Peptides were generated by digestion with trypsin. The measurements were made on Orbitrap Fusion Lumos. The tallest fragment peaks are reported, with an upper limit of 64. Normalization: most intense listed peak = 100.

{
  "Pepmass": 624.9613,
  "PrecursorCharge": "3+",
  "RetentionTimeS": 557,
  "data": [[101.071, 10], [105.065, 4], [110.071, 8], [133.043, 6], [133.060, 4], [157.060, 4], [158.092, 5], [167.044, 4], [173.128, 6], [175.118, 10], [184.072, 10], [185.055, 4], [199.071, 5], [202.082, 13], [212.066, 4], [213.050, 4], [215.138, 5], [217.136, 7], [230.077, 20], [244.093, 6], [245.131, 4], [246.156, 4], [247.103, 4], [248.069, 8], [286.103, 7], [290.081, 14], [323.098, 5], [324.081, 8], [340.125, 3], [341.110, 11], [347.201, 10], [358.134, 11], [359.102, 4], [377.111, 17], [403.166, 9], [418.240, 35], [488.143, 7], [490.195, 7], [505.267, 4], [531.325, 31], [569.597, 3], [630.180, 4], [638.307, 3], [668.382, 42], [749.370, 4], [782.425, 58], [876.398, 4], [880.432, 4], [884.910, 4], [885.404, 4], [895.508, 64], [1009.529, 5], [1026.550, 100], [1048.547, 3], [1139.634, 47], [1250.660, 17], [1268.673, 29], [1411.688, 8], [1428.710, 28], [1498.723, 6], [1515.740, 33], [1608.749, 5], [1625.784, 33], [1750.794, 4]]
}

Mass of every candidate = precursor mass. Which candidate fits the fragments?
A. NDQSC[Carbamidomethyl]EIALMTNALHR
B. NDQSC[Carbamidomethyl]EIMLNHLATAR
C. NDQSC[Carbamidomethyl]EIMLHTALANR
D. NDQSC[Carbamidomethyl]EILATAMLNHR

Option B, NDQSC[Carbamidomethyl]EIMLNHLATAR.

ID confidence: 99%
Peak assignments: {"1026.550": "y9+", "895.508": "y8+", "782.425": "y7+", "1139.634": "y10+", "668.382": "y6+", "418.240": "y4+", "1625.784": "y14-H2O+", "1515.740": "y13+", "531.325": "y5+", "1268.673": "y11+", "1428.710": "y12+", "230.077": "b2+", "377.111": "internal SC[Carbamidomethyl]E", "1250.660": "y11-H2O+", "290.081": "internal C[Carbamidomethyl]E", "202.082": "a2+", "358.134": "b3+", "341.110": "b3-NH3+", "101.071": "imm. Q", "347.201": "y3+", "175.118": "y1+", "403.166": "internal C[Carbamidomethyl]EI", "1411.688": "y12-NH3+", "110.071": "imm. H", "248.069": "internal SC[Carbamidomethyl]", "490.195": "internal SC[Carbamidomethyl]EI", "217.136": "internal IM-CO", "133.043": "imm. C(cam)", "244.093": "internal DQ", "1498.723": "y13-NH3+", "1009.529": "y9-NH3+", "158.092": "y1-NH3+", "212.066": "b2-H2O+", "359.102": "internal SC[Carbamidomethyl]E-H2O", "213.050": "b2-NH3+", "245.131": "internal IM", "505.267": "y9-NH3++", "246.156": "y2+", "749.370": "y13-H2O++", "340.125": "b3-H2O+"}